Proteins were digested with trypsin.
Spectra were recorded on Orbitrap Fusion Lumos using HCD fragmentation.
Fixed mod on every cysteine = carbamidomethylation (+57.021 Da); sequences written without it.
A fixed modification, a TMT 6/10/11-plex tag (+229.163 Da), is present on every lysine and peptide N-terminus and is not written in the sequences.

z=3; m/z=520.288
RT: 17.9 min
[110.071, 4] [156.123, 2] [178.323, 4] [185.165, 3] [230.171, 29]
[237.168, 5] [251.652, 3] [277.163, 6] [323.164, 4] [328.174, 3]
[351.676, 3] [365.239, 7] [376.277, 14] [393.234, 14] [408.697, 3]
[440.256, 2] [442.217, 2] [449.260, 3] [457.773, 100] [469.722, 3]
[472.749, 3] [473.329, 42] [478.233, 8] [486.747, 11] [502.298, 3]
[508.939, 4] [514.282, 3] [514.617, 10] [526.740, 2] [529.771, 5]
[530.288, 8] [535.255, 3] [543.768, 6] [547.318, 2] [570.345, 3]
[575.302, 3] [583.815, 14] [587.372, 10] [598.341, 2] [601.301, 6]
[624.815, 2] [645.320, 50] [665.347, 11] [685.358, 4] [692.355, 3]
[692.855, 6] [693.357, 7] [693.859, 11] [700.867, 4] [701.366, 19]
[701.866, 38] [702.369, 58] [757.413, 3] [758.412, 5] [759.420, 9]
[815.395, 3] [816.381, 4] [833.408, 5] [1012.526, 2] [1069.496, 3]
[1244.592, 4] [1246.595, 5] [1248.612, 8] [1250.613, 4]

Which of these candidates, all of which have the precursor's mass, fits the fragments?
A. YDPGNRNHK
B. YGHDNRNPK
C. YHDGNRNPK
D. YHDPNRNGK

Best fit: C
Count of matched b and y ions: 4 for A, 11 for B, 15 for C and 8 for D.

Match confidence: very high
Ion assignments: 110.071 = imm(H); 230.171 = tag ion; 237.168 = y2 2+; 323.164 = b3 2+; 328.174 = int(GNR); 351.676 = b4 2+; 365.239 = a1; 376.277 = y1; 393.234 = b1; 408.697 = b5 2+; 442.217 = int(GNRN); 449.260 = y6-NH3 2+; 457.773 = y6 2+; 473.329 = y2; 478.233 = b6-NH3 2+; 486.747 = b6 2+; 502.298 = a2; 514.282 = precursor-H2O 3+; 514.617 = precursor-NH3 3+; 530.288 = b2; 535.255 = b7-NH3 2+; 543.768 = b7 2+; 570.345 = y3-NH3; 575.302 = y8-NH3 2+; 583.815 = y8 2+; 587.372 = y3; 645.320 = b3; 816.381 = b5; 1069.496 = b7-NH3